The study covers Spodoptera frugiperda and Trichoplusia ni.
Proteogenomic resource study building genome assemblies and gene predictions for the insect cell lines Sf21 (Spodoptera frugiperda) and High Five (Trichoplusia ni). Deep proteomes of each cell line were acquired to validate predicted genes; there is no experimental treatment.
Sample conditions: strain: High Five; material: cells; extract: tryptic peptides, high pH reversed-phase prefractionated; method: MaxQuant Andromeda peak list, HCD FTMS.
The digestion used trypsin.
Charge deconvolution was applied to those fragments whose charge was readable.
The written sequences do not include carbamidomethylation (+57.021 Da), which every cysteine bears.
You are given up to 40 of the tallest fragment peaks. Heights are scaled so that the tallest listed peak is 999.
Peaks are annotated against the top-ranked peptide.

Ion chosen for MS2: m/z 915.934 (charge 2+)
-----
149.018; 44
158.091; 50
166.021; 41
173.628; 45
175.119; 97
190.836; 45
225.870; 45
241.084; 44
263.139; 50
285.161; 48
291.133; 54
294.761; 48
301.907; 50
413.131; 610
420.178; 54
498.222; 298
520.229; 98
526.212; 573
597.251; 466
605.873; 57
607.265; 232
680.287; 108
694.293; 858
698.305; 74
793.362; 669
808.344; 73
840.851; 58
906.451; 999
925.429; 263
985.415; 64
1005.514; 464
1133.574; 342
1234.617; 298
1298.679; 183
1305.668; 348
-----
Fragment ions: 158.091: y1-17 | 175.119: y1 | 413.131: b4 | 498.222: a5 | 520.229: y5 | 526.212: b5 | 597.251: b6 | 607.265: y6 | 680.287: b7-18 | 694.293: y7 | 698.305: b7 | 793.362: y8 | 808.344: b8-18 | 906.451: y9 | 925.429: b9 | 1005.514: y10 | 1133.574: y11 | 1234.617: y12 | 1305.668: y13
Call: [Gln->pyro-Glu]-QADDLATQVLVSSGCAGR
Estimated confidence: confident
Mods: cyclisation to pyroglutamate on the N-terminus | Elemental formula: C74H123N23O29S | Calculated mass: 1829.8578 Da | Share of listed intensity explained: 88% | Backbone bonds with an ion: 11 of 17 | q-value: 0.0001 | Source protein: GMP synthase (glutamine-hydrolyzing) (LOC113499351, A0A7E5W4L0) | Measured neutral mass: 1829.853 Da | Residues whose order the peaks leave open: Q1-D4, G14-G17